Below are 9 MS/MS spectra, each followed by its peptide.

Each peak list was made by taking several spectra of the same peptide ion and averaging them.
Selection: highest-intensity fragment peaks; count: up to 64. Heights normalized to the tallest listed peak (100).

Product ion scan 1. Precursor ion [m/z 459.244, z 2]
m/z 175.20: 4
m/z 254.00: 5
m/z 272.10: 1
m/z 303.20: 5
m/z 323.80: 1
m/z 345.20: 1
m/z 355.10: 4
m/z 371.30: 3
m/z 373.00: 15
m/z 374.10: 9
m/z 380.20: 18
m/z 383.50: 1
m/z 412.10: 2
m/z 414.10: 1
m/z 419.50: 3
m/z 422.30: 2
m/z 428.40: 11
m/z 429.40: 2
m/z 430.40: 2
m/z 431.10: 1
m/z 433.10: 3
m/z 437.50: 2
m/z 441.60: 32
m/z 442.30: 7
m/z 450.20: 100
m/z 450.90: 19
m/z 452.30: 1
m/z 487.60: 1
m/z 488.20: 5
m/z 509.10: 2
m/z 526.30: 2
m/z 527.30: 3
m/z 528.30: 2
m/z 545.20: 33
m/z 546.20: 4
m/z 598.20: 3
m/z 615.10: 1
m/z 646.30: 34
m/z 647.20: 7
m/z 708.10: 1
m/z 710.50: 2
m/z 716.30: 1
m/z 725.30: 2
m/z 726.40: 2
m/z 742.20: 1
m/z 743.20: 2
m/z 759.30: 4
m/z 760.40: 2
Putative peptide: GTLTGNAQR [near certain]
Peak labels: y1 = 175.20, b3-H2O = 254.00, y2 = 303.20, b4-H2O = 355.10, b4 = 373.00, y7^2 = 380.20, precursor-H2O^2 = 450.20, y4 = 488.20, b6-H2O = 526.30, y5 = 545.20, y5 iso1 = 546.20, b7-NH3 = 598.20, y6 = 646.30, y6 iso1 = 647.20, b8-H2O = 725.30, y7 = 759.30, y7 iso1 = 760.40

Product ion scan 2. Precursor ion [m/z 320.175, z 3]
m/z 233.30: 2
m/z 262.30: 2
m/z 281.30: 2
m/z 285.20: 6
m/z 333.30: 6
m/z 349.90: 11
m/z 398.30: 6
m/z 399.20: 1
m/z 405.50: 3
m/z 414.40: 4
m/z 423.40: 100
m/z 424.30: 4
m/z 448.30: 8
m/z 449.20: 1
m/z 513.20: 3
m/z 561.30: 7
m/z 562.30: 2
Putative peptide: LFHIDASR [near certain]
Peak labels: y2 = 262.30, y3 = 333.30, y6^2 = 349.90, b3 = 398.30, b3 iso1 = 399.20, y7-H2O^2 = 414.40, y7^2 = 423.40, y4 = 448.30, y4 iso1 = 449.20, y5 = 561.30, y5 iso1 = 562.30

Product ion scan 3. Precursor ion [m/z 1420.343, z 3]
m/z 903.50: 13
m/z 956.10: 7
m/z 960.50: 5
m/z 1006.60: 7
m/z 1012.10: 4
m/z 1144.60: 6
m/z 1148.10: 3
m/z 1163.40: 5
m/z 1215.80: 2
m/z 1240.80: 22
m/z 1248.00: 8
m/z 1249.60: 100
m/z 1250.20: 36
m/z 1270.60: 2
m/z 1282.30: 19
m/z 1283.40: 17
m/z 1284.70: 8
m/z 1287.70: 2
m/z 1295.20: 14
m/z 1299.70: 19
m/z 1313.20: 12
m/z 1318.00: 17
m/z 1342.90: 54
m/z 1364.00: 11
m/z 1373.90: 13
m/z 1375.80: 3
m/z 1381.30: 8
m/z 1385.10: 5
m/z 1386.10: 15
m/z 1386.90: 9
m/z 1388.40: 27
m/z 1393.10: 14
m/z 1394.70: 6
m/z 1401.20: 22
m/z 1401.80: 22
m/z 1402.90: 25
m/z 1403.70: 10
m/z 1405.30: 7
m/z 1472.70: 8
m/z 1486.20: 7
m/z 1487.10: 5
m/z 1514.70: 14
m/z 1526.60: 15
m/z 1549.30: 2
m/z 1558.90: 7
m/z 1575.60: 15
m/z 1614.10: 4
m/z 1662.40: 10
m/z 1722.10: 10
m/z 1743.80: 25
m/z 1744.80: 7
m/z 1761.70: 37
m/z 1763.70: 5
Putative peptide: NASLGEMITNLSGMGVSVPNGFATTADAFNQFLDQSGVNQR [very likely]
Peak labels: y8 = 903.50, y17^2 = 956.10, y10 = 1163.40, y23^2 = 1249.60, b13-H2O = 1270.60, y25^2 = 1342.90, y28^2 = 1486.20, y29^2 = 1514.70, b16 = 1575.60, y33^2 = 1722.10, b18-H2O = 1743.80, b18 = 1761.70

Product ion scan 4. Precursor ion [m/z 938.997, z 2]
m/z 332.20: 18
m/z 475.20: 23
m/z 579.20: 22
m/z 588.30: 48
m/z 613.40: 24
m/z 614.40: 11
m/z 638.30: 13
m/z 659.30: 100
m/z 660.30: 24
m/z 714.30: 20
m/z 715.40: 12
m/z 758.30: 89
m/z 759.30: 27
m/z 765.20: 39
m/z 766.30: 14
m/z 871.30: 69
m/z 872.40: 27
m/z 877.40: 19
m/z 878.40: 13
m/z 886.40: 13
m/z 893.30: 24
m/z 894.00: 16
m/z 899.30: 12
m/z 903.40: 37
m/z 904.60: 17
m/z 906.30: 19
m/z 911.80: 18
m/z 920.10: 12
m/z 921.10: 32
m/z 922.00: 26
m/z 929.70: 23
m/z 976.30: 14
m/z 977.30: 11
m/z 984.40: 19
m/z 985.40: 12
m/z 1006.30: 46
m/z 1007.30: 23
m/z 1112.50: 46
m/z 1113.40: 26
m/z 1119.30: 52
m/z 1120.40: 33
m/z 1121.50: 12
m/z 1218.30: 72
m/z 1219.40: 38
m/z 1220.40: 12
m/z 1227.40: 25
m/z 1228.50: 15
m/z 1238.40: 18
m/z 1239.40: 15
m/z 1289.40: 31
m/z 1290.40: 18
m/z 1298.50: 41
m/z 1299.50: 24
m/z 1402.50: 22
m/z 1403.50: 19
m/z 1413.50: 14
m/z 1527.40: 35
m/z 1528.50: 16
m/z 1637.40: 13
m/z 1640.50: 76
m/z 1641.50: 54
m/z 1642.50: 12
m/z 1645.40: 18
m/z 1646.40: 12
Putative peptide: HVINDADQIIVALQDGR [near certain]
Peak labels: b3-H2O = 332.20, y4 = 475.20, b5 = 579.20, y5 = 588.30, y6 = 659.30, y6 iso1 = 660.30, y7 = 758.30, y7 iso1 = 759.30, b7 = 765.20, b7 iso1 = 766.30, y8 = 871.30, y8 iso1 = 872.40, b8 = 893.30, precursor-H2O^2 = 929.70, y9 = 984.40, y9 iso1 = 985.40, b9 = 1006.30, b9 iso1 = 1007.30, y10 = 1112.50, y10 iso1 = 1113.40, b10 = 1119.30, b10 iso1 = 1120.40, b11 = 1218.30, b11 iso1 = 1219.40, y11 = 1227.40, y11 iso1 = 1228.50, b12 = 1289.40, b12 iso1 = 1290.40, y12 = 1298.50, y12 iso1 = 1299.50, b13 = 1402.50, b13 iso1 = 1403.50, y13 = 1413.50, y14 = 1527.40, y14 iso1 = 1528.50, y15 = 1640.50, y15 iso1 = 1641.50

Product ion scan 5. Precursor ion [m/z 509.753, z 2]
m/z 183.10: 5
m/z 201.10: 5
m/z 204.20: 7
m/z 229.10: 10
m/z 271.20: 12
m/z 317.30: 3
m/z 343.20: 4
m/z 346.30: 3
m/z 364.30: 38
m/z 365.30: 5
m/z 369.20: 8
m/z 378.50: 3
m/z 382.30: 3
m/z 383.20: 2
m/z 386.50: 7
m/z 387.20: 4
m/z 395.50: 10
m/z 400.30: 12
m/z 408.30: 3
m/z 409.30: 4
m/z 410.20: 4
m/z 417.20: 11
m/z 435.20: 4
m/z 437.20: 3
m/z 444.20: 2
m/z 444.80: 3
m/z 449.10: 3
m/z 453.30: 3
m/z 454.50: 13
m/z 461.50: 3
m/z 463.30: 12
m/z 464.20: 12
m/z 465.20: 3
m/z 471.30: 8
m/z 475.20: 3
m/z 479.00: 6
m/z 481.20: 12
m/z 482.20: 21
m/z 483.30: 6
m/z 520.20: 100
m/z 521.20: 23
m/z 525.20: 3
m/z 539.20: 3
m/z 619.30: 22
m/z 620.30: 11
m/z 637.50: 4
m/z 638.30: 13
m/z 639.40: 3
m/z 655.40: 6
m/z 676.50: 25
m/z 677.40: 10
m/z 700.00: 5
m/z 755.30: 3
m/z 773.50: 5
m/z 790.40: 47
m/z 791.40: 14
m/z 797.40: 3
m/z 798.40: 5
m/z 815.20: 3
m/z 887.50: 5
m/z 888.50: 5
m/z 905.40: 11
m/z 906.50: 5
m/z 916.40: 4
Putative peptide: LDNGVGVC[Carbamidomethyl]GK [near certain]
Peak labels: a2 = 201.10, y2 = 204.20, b2 = 229.10, b3 = 343.20, y3 = 364.30, y3 iso1 = 365.30, b4-H2O = 382.30, b4 = 400.30, y4 = 463.30, a5 = 471.30, b5-H2O = 481.20, b5-NH3 = 482.20, b5-NH3 iso1 = 483.30, y5 = 520.20, y5 iso1 = 521.20, b6-NH3 = 539.20, y6 = 619.30, y6 iso1 = 620.30, b7-H2O = 637.50, b7-NH3 = 638.30, b7-NH3 iso1 = 639.40, b7 = 655.40, y7 = 676.50, y7 iso1 = 677.40, y8 = 790.40, y8 iso1 = 791.40, b8-H2O = 797.40, b8-NH3 = 798.40, y9-H2O = 887.50, y9 = 905.40, y9 iso1 = 906.50

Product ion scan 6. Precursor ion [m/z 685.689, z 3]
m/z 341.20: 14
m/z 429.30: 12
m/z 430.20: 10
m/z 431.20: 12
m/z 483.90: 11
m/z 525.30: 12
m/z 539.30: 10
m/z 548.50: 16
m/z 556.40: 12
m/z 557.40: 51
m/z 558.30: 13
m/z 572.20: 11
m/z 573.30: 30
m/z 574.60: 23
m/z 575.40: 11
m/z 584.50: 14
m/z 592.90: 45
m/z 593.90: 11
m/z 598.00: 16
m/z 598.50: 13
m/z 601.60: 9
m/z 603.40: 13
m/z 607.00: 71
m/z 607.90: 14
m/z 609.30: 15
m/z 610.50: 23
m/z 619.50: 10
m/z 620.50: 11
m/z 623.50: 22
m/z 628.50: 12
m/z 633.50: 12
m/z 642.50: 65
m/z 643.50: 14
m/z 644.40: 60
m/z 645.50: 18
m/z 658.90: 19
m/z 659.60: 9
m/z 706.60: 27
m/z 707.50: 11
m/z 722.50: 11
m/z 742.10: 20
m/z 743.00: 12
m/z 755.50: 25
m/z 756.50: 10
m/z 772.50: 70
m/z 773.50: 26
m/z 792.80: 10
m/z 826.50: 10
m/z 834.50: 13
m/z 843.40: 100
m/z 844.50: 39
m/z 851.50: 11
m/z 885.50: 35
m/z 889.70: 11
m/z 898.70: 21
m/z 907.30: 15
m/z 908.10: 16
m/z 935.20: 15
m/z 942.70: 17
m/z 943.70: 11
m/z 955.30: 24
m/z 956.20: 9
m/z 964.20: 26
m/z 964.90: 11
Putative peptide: KIETHLEDM[Oxidation]VAQANAQLK [near certain]
Peak labels: b8^2 = 483.90, b9^2 = 557.40, y5 = 573.30, b10^2 = 607.00, b5 = 609.30, b11^2 = 642.50, y6 = 644.40, y6 iso1 = 645.50, b12^2 = 706.60, b6 = 722.50, b13^2 = 742.10, y7 = 772.50, y7 iso1 = 773.50, y8 = 843.40, y8 iso1 = 844.50, b7 = 851.50, b16^2 or y16-H2O^2 = 898.70, y9 = 942.70, y9 iso1 = 943.70, b17^2 or y17-H2O^2 = 955.30, y17^2 = 964.20

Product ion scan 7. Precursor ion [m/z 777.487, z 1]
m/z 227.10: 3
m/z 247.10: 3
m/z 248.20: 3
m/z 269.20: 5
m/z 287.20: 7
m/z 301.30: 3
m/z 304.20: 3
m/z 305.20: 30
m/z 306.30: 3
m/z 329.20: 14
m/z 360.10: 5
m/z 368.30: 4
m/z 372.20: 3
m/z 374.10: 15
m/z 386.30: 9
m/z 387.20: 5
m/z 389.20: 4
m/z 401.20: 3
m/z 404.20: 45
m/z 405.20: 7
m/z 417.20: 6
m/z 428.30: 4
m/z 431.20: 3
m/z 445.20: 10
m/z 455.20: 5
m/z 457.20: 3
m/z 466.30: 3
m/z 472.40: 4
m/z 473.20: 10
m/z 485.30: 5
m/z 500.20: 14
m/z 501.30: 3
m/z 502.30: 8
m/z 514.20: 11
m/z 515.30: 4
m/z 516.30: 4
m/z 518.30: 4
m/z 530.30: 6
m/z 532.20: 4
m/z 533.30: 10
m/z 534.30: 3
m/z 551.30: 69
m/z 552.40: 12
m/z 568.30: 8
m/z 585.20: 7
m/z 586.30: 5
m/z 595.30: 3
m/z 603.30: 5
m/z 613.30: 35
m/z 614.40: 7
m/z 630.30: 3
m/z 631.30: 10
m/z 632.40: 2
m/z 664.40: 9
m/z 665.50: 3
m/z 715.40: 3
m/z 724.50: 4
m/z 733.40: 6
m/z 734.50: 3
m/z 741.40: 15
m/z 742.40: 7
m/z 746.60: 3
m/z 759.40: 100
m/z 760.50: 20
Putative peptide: ILFVGTK [very likely]
Peak labels: y3 = 305.20, b3 = 374.10, y4 = 404.20, y4 iso1 = 405.20, a4 = 445.20, b4 = 473.20, y5-H2O = 533.30, y5-H2O iso1 = 534.30, y5 = 551.30, y5 iso1 = 552.40, b6-H2O = 613.30, b6-H2O iso1 = 614.40, b6 = 631.30, b6 iso1 = 632.40, y6 = 664.40, y6 iso1 = 665.50, precursor-H2O = 759.40

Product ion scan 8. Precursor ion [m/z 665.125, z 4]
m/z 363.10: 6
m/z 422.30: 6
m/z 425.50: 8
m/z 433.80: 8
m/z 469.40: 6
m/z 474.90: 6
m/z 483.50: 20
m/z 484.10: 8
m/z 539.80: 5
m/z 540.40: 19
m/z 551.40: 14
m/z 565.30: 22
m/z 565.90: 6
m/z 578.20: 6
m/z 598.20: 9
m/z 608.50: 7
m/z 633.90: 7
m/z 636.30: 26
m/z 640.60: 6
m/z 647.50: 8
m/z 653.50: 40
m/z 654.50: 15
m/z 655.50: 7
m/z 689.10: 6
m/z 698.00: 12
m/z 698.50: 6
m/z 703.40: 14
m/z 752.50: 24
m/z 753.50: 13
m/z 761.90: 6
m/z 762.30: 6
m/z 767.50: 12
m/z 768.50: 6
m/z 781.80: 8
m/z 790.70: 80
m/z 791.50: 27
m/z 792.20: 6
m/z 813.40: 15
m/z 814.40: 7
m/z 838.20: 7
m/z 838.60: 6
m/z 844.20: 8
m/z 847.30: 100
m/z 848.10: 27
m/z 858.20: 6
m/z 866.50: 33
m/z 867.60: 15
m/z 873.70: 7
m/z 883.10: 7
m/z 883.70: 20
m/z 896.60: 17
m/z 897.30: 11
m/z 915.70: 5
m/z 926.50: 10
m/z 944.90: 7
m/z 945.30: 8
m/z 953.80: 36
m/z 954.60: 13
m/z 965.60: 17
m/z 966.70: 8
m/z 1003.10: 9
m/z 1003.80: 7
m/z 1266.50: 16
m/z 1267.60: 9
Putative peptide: GRLNVLVNVLGKKPQDLFDEFAGK [near certain]
Peak labels: y4 = 422.30, b8^2 = 433.80, b9^2 = 483.50, y5 = 551.40, y15^3 = 565.30, y16^3 = 598.20, y11^2 = 633.90, b6 = 653.50, b6 iso1 = 654.50, y12^2 = 698.00, b19^3 = 703.40, b7 = 752.50, b7 iso1 = 753.50, y13^2 = 761.90, y14^2 = 790.70, y7 = 813.40, y7 iso1 = 814.40, y15^2 = 847.30, b8 or b16^2 = 866.50, y16^2 = 896.60, y8 = 926.50, y17^2 = 953.80, b9 = 965.60, b9 iso1 = 966.70, y18^2 = 1003.10, y11 = 1266.50, y11 iso1 = 1267.60

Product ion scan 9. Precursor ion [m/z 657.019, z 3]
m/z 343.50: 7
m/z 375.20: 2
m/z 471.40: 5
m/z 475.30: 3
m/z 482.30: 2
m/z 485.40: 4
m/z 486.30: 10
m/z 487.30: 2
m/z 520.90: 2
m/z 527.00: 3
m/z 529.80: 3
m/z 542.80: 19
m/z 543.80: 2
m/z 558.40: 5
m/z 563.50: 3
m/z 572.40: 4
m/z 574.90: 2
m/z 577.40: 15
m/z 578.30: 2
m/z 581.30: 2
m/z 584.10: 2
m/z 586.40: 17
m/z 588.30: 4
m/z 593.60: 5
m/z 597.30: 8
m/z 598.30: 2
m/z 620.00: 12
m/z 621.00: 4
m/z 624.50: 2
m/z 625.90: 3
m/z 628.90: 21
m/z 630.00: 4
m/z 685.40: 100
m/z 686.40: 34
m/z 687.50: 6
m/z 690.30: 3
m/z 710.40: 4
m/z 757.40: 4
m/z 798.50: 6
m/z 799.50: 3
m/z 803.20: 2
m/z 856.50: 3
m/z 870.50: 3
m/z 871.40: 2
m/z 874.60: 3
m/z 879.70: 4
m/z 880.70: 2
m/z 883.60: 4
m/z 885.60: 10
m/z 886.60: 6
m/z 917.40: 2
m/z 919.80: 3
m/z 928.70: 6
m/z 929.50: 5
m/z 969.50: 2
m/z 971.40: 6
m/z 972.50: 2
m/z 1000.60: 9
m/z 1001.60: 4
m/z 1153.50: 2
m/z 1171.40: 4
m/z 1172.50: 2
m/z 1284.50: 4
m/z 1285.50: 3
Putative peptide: LPDRVEC[Carbamidomethyl]VDSLPLTAVGK [near certain]
Peak labels: y5 = 475.30, b4 = 482.30, b9^2 = 542.80, b10-H2O^2 = 577.40, b5 = 581.30, b10^2 = 586.40, y6 = 588.30, y7 = 685.40, y7 iso1 = 686.40, b6 = 710.40, b7 = 870.50, b7 iso1 = 871.40, b16^2 = 883.60, y9 = 885.60, y9 iso1 = 886.60, b8 = 969.50, y10 = 1000.60, y10 iso1 = 1001.60, b10-H2O = 1153.50

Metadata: Sample: Escherichia coli. Dissociation method: CID. MS2 resolution: low (0.5 m/z tolerance).